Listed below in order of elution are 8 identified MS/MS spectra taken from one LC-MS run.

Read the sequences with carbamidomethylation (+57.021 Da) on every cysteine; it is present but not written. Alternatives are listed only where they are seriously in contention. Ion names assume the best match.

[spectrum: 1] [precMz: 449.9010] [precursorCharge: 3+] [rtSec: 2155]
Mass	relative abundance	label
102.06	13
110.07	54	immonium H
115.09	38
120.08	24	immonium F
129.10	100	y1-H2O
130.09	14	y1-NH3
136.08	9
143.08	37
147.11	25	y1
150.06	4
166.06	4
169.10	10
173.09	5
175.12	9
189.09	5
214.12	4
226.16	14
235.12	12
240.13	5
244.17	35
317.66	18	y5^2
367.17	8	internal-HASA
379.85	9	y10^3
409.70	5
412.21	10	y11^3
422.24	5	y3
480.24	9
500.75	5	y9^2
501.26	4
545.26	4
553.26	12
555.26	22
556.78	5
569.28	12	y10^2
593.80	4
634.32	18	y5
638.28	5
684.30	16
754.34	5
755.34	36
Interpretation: IPHASAHPDFQK (prob. 0.90)
Formula: C61H90N18O17 | Theoretical neutral mass: 1346.6731 Da

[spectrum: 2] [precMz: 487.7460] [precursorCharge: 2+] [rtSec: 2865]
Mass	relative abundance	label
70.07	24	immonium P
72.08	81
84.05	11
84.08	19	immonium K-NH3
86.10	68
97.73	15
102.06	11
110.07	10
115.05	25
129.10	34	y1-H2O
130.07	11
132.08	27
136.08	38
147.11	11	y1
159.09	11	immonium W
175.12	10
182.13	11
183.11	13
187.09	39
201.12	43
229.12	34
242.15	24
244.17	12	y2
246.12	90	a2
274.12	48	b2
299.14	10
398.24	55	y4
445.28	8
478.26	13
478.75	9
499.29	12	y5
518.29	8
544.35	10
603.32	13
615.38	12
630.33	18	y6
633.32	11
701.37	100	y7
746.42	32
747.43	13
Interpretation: SWAMTPGPK (prob. 0.99)
Formula: C44H67N11O12S | Theoretical neutral mass: 973.4691 Da
Probably co-isolated: VEMAVGLQK (2+), giving b2 229.12, y4 445.28, y5 544.35, y6 615.38, y7 746.42

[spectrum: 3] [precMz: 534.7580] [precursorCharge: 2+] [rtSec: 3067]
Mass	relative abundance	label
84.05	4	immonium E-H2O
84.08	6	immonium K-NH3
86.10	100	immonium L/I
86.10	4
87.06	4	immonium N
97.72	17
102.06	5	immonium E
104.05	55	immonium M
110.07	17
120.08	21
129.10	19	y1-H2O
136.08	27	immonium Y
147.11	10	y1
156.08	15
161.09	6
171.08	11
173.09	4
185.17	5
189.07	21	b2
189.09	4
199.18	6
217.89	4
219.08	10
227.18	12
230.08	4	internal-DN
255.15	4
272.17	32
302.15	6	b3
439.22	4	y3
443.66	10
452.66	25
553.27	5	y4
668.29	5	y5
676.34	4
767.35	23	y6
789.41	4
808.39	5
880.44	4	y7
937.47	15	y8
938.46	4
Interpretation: MGIVDNYEK (prob. 0.99)
Formula: C46H73N11O16S | Theoretical neutral mass: 1067.4957 Da

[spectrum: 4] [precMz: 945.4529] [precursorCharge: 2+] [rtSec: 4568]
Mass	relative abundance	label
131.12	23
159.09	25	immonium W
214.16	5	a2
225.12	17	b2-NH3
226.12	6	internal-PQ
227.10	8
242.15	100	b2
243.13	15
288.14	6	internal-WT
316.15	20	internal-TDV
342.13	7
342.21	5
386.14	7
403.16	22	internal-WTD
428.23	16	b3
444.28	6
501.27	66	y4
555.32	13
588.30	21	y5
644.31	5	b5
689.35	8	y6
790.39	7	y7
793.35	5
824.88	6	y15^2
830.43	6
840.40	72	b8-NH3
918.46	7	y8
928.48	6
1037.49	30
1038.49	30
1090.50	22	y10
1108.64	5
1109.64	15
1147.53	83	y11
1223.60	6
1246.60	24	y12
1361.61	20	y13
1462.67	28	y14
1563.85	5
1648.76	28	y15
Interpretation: IQWTDVGGDQTTSPQEK (prob. 0.99)
Formula: C80H124N22O31 | Theoretical neutral mass: 1888.8803 Da

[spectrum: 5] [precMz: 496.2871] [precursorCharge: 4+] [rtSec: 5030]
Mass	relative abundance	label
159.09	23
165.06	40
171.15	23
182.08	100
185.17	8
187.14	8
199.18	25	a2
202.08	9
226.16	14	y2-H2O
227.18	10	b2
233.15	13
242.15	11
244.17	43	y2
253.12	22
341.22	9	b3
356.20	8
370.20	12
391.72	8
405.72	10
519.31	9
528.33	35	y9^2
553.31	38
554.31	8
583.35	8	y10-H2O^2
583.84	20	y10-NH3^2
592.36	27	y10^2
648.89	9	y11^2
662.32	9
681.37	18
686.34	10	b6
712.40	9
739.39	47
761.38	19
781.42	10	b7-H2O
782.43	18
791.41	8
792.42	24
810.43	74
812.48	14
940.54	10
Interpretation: LINSEEIQSVIRPMKPK (prob. 0.90)
Formula: C87H152N24O26S | Theoretical neutral mass: 1981.1030 Da

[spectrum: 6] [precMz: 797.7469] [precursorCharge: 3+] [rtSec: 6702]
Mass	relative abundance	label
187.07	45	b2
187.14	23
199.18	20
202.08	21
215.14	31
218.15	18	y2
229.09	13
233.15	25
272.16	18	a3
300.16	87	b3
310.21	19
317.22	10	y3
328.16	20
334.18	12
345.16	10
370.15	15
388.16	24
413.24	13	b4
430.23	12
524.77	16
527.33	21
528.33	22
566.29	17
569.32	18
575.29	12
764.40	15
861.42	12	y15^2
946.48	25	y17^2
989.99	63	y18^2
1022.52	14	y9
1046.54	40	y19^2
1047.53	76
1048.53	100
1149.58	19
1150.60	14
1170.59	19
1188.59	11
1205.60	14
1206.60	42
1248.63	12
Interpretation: DAIISGLNDLNDKGYDLEQVAK (prob. 0.90)
Formula: C103H167N27O38 | Theoretical neutral mass: 2390.1965 Da

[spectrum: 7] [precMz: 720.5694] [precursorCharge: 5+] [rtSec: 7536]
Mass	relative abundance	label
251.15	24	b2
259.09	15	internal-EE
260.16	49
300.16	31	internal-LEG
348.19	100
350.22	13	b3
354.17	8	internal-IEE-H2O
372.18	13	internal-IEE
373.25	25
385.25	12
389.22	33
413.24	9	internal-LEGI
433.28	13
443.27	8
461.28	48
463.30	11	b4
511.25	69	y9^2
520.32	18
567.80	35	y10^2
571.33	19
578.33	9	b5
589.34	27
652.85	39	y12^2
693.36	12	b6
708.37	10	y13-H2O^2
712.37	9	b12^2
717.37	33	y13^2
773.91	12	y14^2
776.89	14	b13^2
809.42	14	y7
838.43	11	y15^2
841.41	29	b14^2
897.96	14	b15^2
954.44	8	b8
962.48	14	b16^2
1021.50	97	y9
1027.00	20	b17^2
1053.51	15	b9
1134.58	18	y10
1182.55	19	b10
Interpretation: HIVLDDCTVEKIEELEELEGILPDGENSFKK (prob. 0.99)
Formula: C157H252N38O56S | Theoretical neutral mass: 3597.7760 Da

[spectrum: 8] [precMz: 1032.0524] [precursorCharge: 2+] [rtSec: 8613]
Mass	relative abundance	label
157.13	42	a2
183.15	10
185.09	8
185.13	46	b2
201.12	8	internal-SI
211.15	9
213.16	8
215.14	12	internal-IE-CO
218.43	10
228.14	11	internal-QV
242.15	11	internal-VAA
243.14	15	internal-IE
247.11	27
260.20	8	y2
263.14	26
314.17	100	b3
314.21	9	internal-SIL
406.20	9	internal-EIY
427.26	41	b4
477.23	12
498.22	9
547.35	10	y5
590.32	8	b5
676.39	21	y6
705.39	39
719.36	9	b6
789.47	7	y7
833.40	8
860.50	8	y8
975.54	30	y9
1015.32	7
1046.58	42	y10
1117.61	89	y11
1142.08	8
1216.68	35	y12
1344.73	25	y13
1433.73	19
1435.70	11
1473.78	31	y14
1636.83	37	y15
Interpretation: AIEIYEQVAADAIESSILK (prob. 0.99)
Formula: C92H151N21O32 | Theoretical neutral mass: 2062.0834 Da

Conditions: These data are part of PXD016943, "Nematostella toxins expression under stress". The sample derives from Nematostella vectensis. Experimental condition: material: whole polyps (3 females pooled); strain: North Carolina population; treatment: control (20 °C, normal conditions). The sample was digested using trypsin. Recorded with HCD fragmentation (instrument: Q Exactive).